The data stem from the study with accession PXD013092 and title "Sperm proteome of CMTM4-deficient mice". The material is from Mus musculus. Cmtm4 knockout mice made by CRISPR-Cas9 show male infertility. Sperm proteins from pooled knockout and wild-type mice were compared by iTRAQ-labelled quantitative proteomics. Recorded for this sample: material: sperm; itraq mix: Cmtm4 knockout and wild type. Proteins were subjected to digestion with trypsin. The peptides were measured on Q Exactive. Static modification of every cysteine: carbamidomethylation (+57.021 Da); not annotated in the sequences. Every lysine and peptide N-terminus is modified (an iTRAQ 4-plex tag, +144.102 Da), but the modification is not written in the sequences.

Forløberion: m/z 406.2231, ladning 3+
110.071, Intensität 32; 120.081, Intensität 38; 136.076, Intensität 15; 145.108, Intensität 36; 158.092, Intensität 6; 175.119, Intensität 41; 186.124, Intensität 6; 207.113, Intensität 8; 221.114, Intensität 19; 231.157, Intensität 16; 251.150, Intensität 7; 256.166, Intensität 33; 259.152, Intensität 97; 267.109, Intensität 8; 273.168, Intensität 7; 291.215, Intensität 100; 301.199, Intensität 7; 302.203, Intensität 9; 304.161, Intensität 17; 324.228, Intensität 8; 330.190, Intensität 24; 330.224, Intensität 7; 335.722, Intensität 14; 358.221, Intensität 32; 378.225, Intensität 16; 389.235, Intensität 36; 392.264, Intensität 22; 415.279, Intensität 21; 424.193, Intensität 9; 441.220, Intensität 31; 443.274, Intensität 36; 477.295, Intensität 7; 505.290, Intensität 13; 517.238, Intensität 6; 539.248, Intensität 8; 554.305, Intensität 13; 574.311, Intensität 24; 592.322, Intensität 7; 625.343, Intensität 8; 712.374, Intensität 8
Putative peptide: NVFSALHER
Certainty: almost certain, 99%
Bond coverage: 8 of 8
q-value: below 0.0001
Residues whose order the peaks leave open: none
Fragment ions: imm. H (110.071) | imm. F (120.081) | cleaved tag (145.108) | y1-17 (158.092) | y1 (175.119) | y3^2 (221.114) | a1 (231.157) | internal LH (251.150) | b1 (259.152) | internal HE (267.109) | y2 (304.161) | a2 (330.224) | b2 (358.221) | y3-17 (424.193) | y3 (441.220) | a3 (477.295) | b3 (505.290) | y4 (554.305) | b4-18 (574.311) | b4 (592.322) | y5 (625.343) | y6 (712.374)